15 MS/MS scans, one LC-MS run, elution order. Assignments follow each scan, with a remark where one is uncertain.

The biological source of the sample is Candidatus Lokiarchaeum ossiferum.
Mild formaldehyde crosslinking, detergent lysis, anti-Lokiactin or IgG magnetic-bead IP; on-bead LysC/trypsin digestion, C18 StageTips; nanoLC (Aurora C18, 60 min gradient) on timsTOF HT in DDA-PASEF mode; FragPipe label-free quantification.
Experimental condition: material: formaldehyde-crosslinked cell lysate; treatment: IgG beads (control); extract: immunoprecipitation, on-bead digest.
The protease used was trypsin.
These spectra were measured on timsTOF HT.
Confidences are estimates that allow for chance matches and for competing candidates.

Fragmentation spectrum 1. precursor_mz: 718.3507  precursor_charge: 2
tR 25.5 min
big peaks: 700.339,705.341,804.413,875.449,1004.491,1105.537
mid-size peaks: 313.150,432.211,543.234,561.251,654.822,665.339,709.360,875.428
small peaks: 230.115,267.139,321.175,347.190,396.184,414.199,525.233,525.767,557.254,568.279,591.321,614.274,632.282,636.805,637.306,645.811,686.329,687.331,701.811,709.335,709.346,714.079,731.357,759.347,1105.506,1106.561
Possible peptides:
  GETTTAAVDAATAEK	40%
  none of these	60%
Matched peaks:
804.413  y8
705.341  y7
875.449  y9
561.251  b6
543.234  b6-H2O
731.357  b8
614.274  b7-H2O
687.331  y7-H2O
709.346  p-H2O++
632.282  b7
347.190  y3

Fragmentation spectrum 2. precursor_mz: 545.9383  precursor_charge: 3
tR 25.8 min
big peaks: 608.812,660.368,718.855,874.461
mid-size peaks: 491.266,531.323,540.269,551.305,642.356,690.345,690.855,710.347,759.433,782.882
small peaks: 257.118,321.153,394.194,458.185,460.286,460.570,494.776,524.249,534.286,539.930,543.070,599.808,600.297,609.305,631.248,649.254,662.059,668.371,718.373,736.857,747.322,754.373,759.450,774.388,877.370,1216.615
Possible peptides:
  AGAGYN[Deamidated]NIDVEAANKK	75%
  AGAGYNN[Deamidated]IDVEAANKK	20%
Matched peaks (first sequence):
608.812  y11++
718.855  y13++
660.368  y6
874.461  y8
531.323  y5
690.345  y12++
782.882  y15++
551.305  y10++
642.356  y6-H2O
710.347  y13-NH3++
759.433  y7
754.373  y14++
539.930  p-H2O+++
649.254  b7
599.808  y11-H2O++
460.286  y4
600.297  y11-NH3++
1216.615  y11
458.185  int(N[Deamidated]NID)
877.370  b9
631.248  b7-H2O

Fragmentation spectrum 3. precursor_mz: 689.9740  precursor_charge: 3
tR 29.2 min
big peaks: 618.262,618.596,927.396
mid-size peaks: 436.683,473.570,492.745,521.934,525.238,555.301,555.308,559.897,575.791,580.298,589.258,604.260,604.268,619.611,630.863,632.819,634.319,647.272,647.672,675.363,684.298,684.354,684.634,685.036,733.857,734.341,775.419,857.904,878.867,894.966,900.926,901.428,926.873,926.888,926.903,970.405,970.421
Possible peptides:
  KSPC[Carbamidomethyl]GEGTTTWEHYQMR	65%
  none of these	35%
Matched peaks:
618.596  y15+++ isotope
618.262  y15+++
927.396  y15++ isotope
684.634  p-NH3+++ isotope
926.888  y15++
684.298  p-NH3+++
734.341  y5
647.272  y16+++
525.238  y7++
970.405  y16++

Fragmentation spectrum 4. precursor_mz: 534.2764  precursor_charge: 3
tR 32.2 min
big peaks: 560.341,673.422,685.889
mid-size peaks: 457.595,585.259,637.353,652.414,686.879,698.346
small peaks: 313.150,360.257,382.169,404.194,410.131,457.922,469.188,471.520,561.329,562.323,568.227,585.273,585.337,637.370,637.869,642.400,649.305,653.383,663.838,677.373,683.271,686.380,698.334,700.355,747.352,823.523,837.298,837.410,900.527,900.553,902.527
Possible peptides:
  DDPSQSANLLAEAK[Methyl]K	35%
  none of these	65%
Matched peaks:
685.889  y13++
560.341  y5
673.422  y6
457.595  y13+++
585.259  int(PSQSAN)
637.353  y12++
360.257  y3
313.150  int(PSQ)
585.337  y11-NH3++
900.553  y8
683.271  b7-H2O
677.373  y13-NH3++

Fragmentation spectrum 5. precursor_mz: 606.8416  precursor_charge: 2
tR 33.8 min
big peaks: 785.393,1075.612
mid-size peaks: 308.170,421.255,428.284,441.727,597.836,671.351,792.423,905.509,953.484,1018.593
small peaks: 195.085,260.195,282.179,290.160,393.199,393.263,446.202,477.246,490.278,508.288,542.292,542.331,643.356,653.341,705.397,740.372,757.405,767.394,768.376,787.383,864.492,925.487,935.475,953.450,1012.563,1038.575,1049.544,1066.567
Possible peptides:
  [Carbamyl]-VVWKDNPALK	80%
  none of these	20%
Matched peaks:
785.393  b6
953.484  b8
428.284  y4
597.836  p-H2O++
671.351  b5
441.727  b7++
1066.567  b9
542.331  y5
260.195  y2
393.199  b6++
643.356  a5
653.341  b5-H2O
477.246  b8++
1038.575  a9
282.179  int(PAL)
925.487  a8
1049.544  b9-NH3
935.475  b8-H2O

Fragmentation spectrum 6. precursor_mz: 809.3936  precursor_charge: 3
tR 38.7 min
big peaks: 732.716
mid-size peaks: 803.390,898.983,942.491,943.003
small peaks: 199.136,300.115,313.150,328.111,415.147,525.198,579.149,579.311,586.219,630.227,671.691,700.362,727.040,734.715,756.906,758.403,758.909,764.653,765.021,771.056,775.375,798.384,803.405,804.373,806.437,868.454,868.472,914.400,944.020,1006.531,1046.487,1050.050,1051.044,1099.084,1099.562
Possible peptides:
  DDPSQSANVLGEAQKLND[Methyl]SQAPK	15%
  DDPSQSANVLGEAQK[Methyl]LNDSQAPK	15%
  DDPSQSANVLGE[Methyl]AQKLNDSQAPK	10%
  none of these	60%
Matched peaks (first sequence):
732.716  y21+++
803.390  p-H2O+++
898.983  y17++
942.491  y18++
756.906  y14++
1050.050  y20++
630.227  b6
415.147  b4
313.150  int(PSQ)
328.111  b3
771.056  y22+++
806.437  y15++
700.362  y13++
1006.531  y19++
868.454  y8-H2O
300.115  a3
525.198  b5-H2O
914.400  b9

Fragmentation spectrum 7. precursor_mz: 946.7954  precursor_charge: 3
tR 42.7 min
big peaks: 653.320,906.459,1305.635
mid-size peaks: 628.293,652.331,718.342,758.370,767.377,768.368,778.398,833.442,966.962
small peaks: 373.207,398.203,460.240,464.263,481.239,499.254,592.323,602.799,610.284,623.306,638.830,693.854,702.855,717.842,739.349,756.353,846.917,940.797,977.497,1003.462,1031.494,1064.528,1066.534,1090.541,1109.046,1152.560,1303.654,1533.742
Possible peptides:
  HEWTLTHKNGTVIDQHQ[Deamidated]GFFLNSK	10%
  HEWTLTHKNGTVIDQ[Deamidated]HQGFFLNSK	10%
  HEWTLTHKNGTVIDQHQGFFLN[Deamidated]SK	10%
  HEWTLTHKNGTVIDQHQGFFLNSK with an M+1 precursor	5%
  none of these	65%
Matched peaks (first sequence):
653.320  b11++
1305.635  b11
767.377  y13++
768.368  b6
602.799  b10++
702.855  b12++
940.797  p-H2O+++
693.854  b12-H2O++
398.203  y7-NH3++

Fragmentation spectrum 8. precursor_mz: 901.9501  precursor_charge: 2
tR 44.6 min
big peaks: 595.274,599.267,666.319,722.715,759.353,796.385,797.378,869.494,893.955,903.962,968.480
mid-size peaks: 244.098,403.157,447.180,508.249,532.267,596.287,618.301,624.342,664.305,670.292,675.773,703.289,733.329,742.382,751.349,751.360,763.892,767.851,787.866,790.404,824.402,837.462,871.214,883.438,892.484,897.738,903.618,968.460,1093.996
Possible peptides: unassigned

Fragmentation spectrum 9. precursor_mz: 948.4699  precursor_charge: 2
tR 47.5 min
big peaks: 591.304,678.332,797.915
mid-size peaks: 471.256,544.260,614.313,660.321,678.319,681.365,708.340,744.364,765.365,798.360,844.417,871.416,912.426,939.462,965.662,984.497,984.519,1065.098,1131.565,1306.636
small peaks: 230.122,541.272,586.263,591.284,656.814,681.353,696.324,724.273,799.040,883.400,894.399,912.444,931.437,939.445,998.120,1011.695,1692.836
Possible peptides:
  NGEPGIIYLENAQAYSR with an M+1 precursor	35%
  none of these	65%
Matched peaks:
797.915  y14++
939.462  p-NH3++
678.319  y6-NH3
844.417  b8
681.353  b7

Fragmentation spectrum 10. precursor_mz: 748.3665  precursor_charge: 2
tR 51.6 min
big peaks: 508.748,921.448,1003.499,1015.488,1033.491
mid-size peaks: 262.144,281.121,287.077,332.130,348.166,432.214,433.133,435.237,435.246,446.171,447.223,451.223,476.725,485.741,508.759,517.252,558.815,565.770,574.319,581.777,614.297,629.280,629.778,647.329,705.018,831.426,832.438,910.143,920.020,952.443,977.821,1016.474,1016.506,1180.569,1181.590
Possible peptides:
  MALFW[Oxidation]DLDQVNK	30%
  none of these	70%
Matched peaks:
1033.491  y8
1015.488  y8-H2O
647.329  y10++
1180.569  y9
1016.474  y8-NH3
831.426  y7
581.777  y9-H2O++
517.252  y8++

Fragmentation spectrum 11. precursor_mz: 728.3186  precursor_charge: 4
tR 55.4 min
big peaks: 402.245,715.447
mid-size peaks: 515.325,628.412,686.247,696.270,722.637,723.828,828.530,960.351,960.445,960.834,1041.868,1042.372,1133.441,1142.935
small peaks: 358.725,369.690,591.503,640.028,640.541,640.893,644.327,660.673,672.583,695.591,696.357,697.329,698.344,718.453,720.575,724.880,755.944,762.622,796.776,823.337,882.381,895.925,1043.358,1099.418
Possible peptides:
  C[Carbamidomethyl]C[Carbamidomethyl]TKPESERMPC[Carbamidomethyl]TEDYLSLILNR with a calcium ion in place of two protons (+37.947 Da) (unlocalised)	40%
  none of these	60%
Matched peaks:
715.447  y6
402.245  y3
1042.372  b16++ isotope
515.325  y4
628.412  y5
1041.868  b16++
828.530  y7

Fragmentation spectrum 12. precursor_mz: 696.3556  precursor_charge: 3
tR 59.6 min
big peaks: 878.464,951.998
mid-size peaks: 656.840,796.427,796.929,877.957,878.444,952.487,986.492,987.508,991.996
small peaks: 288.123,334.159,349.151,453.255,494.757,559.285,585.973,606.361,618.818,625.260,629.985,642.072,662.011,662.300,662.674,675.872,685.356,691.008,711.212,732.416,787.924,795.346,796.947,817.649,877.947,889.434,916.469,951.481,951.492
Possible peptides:
  NAFYEILHLPNLTEEQR	99%
Cleavages seen: 10 of 16; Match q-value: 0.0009; Cleavage: one end was not made by the enzyme; Residues the ladder does not order: N1-A2, T13-R17
Matched peaks:
986.492  y8
796.929  y13++ isotope
796.427  y13++
877.957  y14++
656.840  b11++
951.492  y15++
494.757  b8++
618.818  y10++
662.300  y5
625.260  b5
787.924  y13-NH3++
889.434  y7

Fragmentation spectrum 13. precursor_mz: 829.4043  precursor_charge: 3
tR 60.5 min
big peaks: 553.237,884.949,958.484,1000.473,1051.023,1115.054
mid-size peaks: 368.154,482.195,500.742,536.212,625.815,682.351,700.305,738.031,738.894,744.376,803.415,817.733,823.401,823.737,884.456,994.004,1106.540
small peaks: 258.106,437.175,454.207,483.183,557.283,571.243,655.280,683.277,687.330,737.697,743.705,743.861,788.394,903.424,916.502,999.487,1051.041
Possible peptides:
  EQQNAFYEILHLPN[Deamidated]LNEEQR	85%
  EQQNAFYEILHLPNLN[Deamidated]EEQR	5%
Cleavages seen: 13 of 19; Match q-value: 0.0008; Residues the ladder does not order: E1-Q2, L15-R20
Matched peaks (first sequence):
553.237  b5-H2O
958.484  y15++
1000.473  y8
884.949  y14++
1115.054  y18++
1051.023  y17++
803.415  y13++
482.195  b4-H2O
994.004  y16++
823.737  p-NH3+++
368.154  b3-H2O
700.305  b6-H2O
1106.540  y18-NH3++
738.894  y12++
500.742  y8++
682.351  y11++
625.815  y10++
823.401  p-H2O+++
571.243  b5
258.106  b2
743.705  y18+++
788.394  y6
483.183  b4-NH3
903.424  y7
687.330  b11++
557.283  y9++
743.861  b12++

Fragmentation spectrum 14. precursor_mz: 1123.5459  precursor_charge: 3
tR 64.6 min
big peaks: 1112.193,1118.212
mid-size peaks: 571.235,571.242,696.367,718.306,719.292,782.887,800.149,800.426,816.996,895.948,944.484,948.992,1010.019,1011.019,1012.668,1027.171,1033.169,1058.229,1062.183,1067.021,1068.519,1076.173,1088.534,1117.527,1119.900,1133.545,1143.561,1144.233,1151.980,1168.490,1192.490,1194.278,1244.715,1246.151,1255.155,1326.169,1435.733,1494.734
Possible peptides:
  EQQNAFYEILNMPNLNEEQRN[Deamidated]GFIQSLK	35%
  EQQNAFYEILNMPN[Deamidated]LNEEQRNGFIQSLK	5%
  EQQNAFYEILNMPNLN[Deamidated]EEQRNGFIQSLK	5%
  EQQNAFYEILNMPNLNEEQRNGFIQ[Deamidated]SLK	5%
  none of these	50%
Matched peaks (first sequence):
1067.021  y18++
1326.169  y22++
944.484  y16++
718.306  b6
571.242  b5
1010.019  y17++
1117.527  p-H2O+++
895.948  y15++

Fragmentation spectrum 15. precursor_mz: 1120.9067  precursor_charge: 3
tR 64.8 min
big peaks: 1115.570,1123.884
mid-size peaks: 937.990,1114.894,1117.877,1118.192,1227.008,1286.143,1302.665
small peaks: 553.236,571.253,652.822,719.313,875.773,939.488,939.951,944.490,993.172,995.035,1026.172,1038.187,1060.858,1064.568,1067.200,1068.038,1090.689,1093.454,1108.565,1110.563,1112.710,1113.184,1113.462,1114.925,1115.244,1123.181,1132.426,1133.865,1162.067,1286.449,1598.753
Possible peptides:
  EQQNAFYEILHLPNLTEEQRN[Deamidated]GFIQSLK	35%
  EQQNAFYEILHLPN[Deamidated]LTEEQRNGFIQSLK	5%
  EQQNAFYEILHLPNLTEEQ[Deamidated]RNGFIQSLK	5%
  EQQNAFYEILHLPNLTEEQRNGFIQ[Deamidated]SLK	5%
  none of these	50%
Matched peaks (first sequence):
1114.894  p-H2O+++
1302.665  y11-H2O
937.990  y16++
1115.244  p-NH3+++
571.253  b5
553.236  b5-H2O